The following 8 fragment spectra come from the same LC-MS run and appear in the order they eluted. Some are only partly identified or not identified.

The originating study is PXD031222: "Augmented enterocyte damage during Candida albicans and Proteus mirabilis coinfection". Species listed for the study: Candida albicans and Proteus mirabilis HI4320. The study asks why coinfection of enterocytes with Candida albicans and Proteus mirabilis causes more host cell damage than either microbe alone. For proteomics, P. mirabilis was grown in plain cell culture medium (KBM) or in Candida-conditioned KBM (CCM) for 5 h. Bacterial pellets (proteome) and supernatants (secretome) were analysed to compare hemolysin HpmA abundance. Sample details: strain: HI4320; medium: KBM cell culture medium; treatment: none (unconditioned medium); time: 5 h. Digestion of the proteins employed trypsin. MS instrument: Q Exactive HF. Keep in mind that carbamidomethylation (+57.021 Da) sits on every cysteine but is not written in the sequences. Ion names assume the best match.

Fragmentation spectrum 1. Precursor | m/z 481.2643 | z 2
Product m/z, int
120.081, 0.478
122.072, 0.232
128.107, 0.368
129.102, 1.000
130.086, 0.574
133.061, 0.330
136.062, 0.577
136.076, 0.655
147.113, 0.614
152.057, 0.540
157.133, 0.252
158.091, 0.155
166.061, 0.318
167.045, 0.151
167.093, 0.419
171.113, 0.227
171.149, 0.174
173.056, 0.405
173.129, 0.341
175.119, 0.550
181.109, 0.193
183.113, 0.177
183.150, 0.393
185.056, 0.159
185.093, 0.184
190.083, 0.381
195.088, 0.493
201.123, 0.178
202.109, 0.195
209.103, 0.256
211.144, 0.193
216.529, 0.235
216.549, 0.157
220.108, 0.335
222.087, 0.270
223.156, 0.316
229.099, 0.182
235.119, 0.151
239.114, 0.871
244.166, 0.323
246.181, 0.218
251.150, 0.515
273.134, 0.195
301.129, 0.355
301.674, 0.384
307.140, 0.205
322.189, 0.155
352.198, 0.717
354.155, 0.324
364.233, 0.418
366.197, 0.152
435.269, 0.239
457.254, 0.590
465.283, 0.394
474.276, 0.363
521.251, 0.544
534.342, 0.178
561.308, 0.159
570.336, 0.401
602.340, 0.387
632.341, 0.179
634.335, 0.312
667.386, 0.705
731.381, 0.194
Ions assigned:
y_1	133.061
y_2	190.083
b_2	239.114
b_3	352.198
b_4	465.283
b_5	602.340
b_5^2	301.674
y_2-NH3	173.056
Sequences that fit:
* THLLHAVGN - confident
Error: -0.1 ppm
Cleavages seen: 6 of 8
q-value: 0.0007
Taxon: Proteus mirabilis

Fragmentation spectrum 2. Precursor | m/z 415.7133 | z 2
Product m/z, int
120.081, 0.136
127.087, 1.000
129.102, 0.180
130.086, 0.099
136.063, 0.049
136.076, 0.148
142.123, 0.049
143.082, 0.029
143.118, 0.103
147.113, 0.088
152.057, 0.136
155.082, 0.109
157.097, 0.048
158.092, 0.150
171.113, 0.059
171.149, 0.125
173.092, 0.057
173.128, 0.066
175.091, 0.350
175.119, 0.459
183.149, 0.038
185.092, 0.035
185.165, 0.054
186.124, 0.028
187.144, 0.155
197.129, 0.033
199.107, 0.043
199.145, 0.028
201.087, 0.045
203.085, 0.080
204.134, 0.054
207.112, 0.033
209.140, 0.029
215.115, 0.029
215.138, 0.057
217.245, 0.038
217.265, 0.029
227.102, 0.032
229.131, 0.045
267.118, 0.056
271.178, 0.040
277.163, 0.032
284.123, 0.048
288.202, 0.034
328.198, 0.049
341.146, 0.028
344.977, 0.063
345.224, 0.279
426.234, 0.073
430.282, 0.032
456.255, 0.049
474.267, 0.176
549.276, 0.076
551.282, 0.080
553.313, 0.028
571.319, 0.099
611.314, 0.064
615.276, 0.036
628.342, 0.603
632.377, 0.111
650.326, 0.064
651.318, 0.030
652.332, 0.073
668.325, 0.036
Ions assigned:
y_1	175.119
y_2	288.202
y_3	345.224
y_4	474.267
y_5	571.319
y_6	628.342
b_2	203.085
y_1-NH3	158.092
y_2-NH3	271.178
y_3-NH3	328.198
y_4-H2O	456.255
y_5-H2O	553.313
y_6-NH3	611.314
a_2	175.091
int. GPE	284.123
int. GPEG	341.146
Sequences that fit:
* AMGPEGIR - confident
Error: +0.5 ppm
Cleavages seen: 6 of 7
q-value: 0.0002
Taxon: Proteus mirabilis

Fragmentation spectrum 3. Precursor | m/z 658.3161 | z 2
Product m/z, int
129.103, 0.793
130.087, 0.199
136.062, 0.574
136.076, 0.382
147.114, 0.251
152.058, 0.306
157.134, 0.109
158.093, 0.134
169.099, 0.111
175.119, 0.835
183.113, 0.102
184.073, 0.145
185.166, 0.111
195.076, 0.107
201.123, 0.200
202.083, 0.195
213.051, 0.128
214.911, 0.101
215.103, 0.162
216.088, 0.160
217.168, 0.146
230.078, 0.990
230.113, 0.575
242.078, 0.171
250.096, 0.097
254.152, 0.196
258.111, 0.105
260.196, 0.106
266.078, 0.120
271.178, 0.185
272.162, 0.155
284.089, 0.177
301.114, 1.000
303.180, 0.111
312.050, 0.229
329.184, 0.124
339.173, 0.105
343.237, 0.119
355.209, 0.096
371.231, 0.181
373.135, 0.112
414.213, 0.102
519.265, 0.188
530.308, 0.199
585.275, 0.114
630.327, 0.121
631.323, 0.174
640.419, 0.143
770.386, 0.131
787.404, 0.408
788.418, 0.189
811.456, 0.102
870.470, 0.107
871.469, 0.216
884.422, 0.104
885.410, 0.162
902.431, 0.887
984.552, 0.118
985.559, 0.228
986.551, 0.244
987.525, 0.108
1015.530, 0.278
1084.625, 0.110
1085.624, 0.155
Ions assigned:
y_1	175.119
y_3	303.180
y_5	530.308
y_7	787.404
y_8	902.431
y_9	1015.530
b_2	230.078
b_3	301.114
b_8	885.410
y_1-NH3	158.093
y_4-NH3	414.213
y_7-NH3	770.386
y_8-H2O	884.422
b_2-NH3	213.051
b_3-NH3	284.089
a_2	202.083
int. N[Deamidated]QE	373.135
Sequences that fit:
* NDALN[Deamidated]QEVQGAR - confident
Error: +0.9 ppm
Cleavages seen: 8 of 11
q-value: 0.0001
Taxon: Proteus mirabilis

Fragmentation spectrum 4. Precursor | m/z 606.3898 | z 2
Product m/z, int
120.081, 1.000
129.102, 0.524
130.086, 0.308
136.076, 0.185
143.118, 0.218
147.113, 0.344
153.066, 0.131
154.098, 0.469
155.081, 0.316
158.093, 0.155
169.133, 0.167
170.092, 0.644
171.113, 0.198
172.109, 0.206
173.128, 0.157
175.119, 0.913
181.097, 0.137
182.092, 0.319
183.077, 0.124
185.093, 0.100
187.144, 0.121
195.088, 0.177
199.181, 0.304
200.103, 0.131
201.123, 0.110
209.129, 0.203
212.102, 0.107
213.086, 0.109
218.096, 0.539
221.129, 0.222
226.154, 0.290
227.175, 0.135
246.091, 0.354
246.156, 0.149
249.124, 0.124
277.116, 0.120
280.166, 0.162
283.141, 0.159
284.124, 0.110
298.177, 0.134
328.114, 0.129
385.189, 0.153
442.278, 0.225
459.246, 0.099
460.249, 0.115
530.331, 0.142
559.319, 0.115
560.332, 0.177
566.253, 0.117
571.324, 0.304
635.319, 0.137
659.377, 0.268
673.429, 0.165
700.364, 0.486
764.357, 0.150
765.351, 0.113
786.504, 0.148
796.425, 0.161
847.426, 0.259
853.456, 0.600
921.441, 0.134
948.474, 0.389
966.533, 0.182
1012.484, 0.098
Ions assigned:
y_1	147.113
y_5	560.332
y_6	673.429
y_7	786.504
b_2	226.154
y_1-H2O	129.102
y_1-NH3	130.086
b_2-NH3	209.129
Sequences that fit:
* KPTVILAQTIK - likely

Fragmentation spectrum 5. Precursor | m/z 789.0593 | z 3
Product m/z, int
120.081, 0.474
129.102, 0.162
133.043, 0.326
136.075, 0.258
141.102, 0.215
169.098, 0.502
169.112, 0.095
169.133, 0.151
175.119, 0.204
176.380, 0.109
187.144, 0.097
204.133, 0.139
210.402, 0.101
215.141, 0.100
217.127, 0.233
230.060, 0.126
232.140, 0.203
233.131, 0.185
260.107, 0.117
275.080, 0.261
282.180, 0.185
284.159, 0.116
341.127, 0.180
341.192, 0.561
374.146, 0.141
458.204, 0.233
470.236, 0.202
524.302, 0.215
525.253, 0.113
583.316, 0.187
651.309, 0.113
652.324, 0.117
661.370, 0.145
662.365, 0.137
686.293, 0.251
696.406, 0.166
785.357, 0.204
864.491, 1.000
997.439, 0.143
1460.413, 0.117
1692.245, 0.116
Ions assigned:
y_2	204.133
y_3	341.192
y_4	470.236
y_5	583.316
y_6	696.406
y_8	864.491
b_4	458.204
b_6	686.293
b_7	785.357
y_1-H2O	129.102
b_3-H2O	341.127
b_9-H2O	997.439
int. PAI	282.180
int. CVN	374.146
int. PAIIE	524.302
C(cam) immonium	133.043
Sequences that fit:
* PTCVNNVETLCNVPAIIEHGK - probable
Error: -0.2 ppm
Cleavages seen: 9 of 20
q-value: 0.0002
Taxon: Proteus mirabilis

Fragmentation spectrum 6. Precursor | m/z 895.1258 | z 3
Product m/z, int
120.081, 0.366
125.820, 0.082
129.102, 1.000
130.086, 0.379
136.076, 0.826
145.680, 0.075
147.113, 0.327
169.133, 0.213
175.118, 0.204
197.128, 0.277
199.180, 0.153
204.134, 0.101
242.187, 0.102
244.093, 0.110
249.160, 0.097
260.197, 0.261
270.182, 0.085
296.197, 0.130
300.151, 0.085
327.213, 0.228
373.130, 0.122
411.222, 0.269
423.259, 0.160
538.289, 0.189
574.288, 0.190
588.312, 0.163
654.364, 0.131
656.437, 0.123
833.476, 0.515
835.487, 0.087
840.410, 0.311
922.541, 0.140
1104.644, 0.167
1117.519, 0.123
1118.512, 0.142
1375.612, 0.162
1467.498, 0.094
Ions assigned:
y_1	147.113
y_2	260.197
y_3	423.259
y_4	538.289
y_7	833.476
b_3	327.213
b_6	654.364
b_10	1117.519
b_12	1375.612
y_1-H2O	129.102
y_1-NH3	130.086
y_2-H2O	242.187
int. PV-CO	169.133
int. PV	197.128
int. NE	244.093
int. PVV	296.197
int. PVVD	411.222
int. PVVDY	574.288
F immonium	120.081
Y immonium	136.076
b_10 iso1	1118.512
Sequences that fit:
* LGRPTEGEYNEEFSLKPVVDYLK - probable
Error: +0.5 ppm
Cleavages seen: 9 of 22
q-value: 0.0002
Taxon: Proteus mirabilis

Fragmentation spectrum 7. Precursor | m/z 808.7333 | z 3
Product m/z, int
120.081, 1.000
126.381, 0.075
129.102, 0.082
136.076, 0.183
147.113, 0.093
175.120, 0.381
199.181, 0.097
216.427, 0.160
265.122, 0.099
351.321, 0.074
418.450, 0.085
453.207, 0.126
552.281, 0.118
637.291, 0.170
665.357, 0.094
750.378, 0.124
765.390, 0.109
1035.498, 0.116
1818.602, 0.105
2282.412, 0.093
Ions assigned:
y_1	175.120
y_5	637.291
y_6	750.378
y_9	1035.498
b_4	453.207
b_5	552.281
b_6	665.357
F immonium	120.081
Sequences that fit:
* SEHVVLATGSFFNN[Deamidated]GLIAEFDR - probable
Error: +1.0 ppm
Cleavages seen: 7 of 21
Taxon: Proteus mirabilis

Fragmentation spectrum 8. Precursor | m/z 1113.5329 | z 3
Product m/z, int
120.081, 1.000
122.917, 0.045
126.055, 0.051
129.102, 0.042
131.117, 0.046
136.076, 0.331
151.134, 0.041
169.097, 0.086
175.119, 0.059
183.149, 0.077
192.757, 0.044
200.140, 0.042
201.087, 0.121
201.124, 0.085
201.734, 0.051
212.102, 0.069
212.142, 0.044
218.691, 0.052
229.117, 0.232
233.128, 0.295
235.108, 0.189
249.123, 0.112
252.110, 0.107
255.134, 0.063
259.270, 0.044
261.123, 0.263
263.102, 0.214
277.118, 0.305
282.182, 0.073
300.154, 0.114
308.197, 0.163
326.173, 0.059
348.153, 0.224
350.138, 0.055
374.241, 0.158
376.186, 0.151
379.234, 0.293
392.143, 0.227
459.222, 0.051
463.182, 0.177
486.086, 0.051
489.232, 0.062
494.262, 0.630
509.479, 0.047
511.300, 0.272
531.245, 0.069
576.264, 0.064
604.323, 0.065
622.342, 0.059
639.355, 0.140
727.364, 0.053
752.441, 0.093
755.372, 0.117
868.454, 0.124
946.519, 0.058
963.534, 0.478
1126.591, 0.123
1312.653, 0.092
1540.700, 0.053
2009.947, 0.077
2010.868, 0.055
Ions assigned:
y_3	374.241
y_4	511.300
y_5	639.355
y_6	752.441
y_8	963.534
y_9	1126.591
y_11	1312.653
y_17	2009.947
b_2	229.117
b_3	376.186
b_5	576.264
y_1-H2O	129.102
a_2	201.124
int. PLA	282.182
int. LAN[Deamidated]	300.154
int. PPL	308.197
int. FEA	348.153
int. PPLA	379.234
int. DFE	392.143
int. DFEA	463.182
int. PPLAN[Deamidated]	494.262
F immonium	120.081
Y immonium	136.076
Sequences that fit:
* LDFEAPYPPLAN[Deamidated]GGFICYGEYPNLQHNLK - probable
Error: +0.4 ppm
Cleavages seen: 11 of 28
Taxon: Proteus mirabilis